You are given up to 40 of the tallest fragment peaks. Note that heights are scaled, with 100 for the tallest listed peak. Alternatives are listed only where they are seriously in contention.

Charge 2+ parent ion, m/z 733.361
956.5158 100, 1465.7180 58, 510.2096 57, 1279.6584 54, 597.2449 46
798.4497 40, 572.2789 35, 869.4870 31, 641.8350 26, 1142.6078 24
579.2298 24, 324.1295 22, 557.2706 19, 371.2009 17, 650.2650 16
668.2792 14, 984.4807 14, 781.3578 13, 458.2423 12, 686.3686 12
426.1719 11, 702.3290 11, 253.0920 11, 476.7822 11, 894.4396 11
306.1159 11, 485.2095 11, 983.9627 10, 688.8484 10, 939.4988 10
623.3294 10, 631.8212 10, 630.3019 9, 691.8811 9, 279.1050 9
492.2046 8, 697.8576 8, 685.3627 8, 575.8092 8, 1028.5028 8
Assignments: 371.2009 (y3), 458.2423 (y4), 572.2789 (y6), 685.3627 (y7), 798.4497 (y8), 869.4870 (y9), 956.5158 (y10), 1142.6078 (y11), 1279.6584 (y12), 697.8576 (y13++), 324.1295 (b3), 510.2096 (b4), 597.2449 (b5), 668.2792 (b6), 781.3578 (b7), 894.4396 (b8), 939.4988 (y10-NH3), 631.8212 (y12-NH3++), 688.8484 (y13-H2O++), 306.1159 (b3-H2O), 492.2046 (b4-H2O), 579.2298 (b5-H2O), 650.2650 (b6-H2O), 1465.7180 (precursor), 253.0920 (internal N[+0.9840]H)
Candidate sequences: {"AN[+0.9840]HWSAIIGGSHSK": "highly likely"}
Modified residues: deamidation on N2
Bond coverage: 10 of 13
From protein: Spondin-1 (SPON1, Q9HCB6)
Position in protein: 228-241
Taxon: Homo sapiens
Measured neutral mass: 1464.707 Da
Residues the ladder does not order: H12-K14

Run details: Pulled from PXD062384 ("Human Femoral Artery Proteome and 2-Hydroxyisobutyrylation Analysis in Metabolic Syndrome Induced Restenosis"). The sample derives from Homo sapiens. Digestion was done with trypsin. The mass spectrometer used for acquisition was timsTOF Pro. The peak lists were processed by MaxQuant, which moves fragments of known charge to their 1+ m/z.